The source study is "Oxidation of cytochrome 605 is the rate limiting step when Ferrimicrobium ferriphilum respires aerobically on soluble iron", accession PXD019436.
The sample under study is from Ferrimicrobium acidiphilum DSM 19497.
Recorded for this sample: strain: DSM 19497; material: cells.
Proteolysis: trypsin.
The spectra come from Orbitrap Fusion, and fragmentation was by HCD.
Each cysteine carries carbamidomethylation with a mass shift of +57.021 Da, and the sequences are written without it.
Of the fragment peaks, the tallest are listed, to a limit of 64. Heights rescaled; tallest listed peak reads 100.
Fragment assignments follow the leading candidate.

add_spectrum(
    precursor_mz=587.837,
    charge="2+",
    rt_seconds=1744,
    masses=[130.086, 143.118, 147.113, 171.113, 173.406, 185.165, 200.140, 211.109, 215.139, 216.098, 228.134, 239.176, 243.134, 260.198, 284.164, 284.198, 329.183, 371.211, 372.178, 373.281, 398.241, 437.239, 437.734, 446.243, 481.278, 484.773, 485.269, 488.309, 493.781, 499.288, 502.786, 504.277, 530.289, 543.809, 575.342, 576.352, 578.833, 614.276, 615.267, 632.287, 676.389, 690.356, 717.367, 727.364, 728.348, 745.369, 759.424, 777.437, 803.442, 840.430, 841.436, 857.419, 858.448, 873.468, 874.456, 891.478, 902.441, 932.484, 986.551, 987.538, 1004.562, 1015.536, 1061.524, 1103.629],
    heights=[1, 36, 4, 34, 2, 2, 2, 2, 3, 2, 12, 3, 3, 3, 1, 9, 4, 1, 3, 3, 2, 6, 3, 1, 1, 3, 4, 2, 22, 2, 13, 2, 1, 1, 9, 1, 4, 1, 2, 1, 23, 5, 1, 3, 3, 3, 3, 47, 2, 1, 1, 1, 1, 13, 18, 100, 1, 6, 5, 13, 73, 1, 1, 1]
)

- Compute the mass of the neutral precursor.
  1173.659 Da, which is the difference m/z − 1.00728 multiplied by 2.

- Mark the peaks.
  130.086 [y1-NH3]; 143.118 [a2]; 147.113 [y1]; 171.113 [b2]; 200.140 [internal IN-CO]; 216.098 [internal NT]; 228.134 [internal IN]; 260.198 [y2]; 284.198 [b3]; 329.183 [internal INT]; 373.281 [y3]; 398.241 [b4]; 437.239 [y8-H2O++]; 437.734 [y8-NH3++]; 446.243 [y8++]; 481.278 [b5-H2O]; 488.309 [y4]; 493.781 [y9-H2O++]; 499.288 [b5]; 502.786 [y9++]; 543.809 [y10-NH3++]; 575.342 [y5]; 578.833 [precursor-H2O++]; 676.389 [y6]; 759.424 [y7-H2O]; 777.437 [y7]; 873.468 [y8-H2O]; 874.456 [y8-NH3]; 891.478 [y8]; 986.551 [y9-H2O]; 987.538 [y9-NH3]; 1004.562 [y9]; 1103.629 [y10]

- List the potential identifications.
  AVINTTSDLLK
Match confidence: 0.99
Further peaks fit a co-eluting peptide: LEEIWASAQK (2+, m/z 587.81): 243.134 [b2]; 372.178 [b3]; 504.277 [y5]; 690.356 [y6]; 803.442 [y7]; 932.484 [y8]; 1061.524 [y9]